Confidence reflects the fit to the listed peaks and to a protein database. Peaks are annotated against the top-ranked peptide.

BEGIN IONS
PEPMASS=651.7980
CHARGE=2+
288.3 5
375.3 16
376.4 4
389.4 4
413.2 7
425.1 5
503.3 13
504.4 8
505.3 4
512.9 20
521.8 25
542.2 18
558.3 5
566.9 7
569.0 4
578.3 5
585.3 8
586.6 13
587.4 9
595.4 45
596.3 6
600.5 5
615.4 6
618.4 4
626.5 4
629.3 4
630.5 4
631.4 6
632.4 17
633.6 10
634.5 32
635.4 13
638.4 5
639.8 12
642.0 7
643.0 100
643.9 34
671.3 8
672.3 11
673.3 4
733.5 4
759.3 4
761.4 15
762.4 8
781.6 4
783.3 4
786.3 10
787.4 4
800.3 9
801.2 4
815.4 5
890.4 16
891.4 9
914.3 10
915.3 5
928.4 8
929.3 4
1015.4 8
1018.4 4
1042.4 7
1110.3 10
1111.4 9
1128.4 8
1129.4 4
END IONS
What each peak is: 288.3 y2; 375.3 y3; 503.3 y4; 632.4 y5; 761.4 y6; 890.4 y7; 566.9 y9++; 595.4 y10++; 413.2 b4; 542.2 b5; 671.3 b6; 800.3 b7; 928.4 b8; 1015.4 b9; 1128.4 b10; 783.3 b7-NH3; 643.0 parent-H2O++; 376.4 y3 iso1; 762.4 y6 iso1; 801.2 b7 iso1; 891.4 y7 iso1; 929.3 b8 iso1; 1129.4 b10 iso1
Interpretation: (ac)-AGNQEEEQSLR
Reliability: high, 99%
Lower-ranked matches: none in contention
Elemental formula: C51H83N17O23
Theoretical neutral mass: 1301.5848 Da
Precursor error: -2.6 ppm
Explained intensity: 49%
Cleavages seen: 9 of 10
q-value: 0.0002
Measured neutral mass: 1301.581 Da
Order taken from the database: N3-Q4

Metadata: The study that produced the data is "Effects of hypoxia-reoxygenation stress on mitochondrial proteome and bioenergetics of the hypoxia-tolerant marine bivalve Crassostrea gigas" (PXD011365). The biological material was derived from Magallana gigas. Recorded for this sample: material: gill mitochondria; extract: phosphoprotein-enriched mitochondrial proteins. Protease used: trypsin. Fragment masses are of low resolution, good to about 0.5 m/z.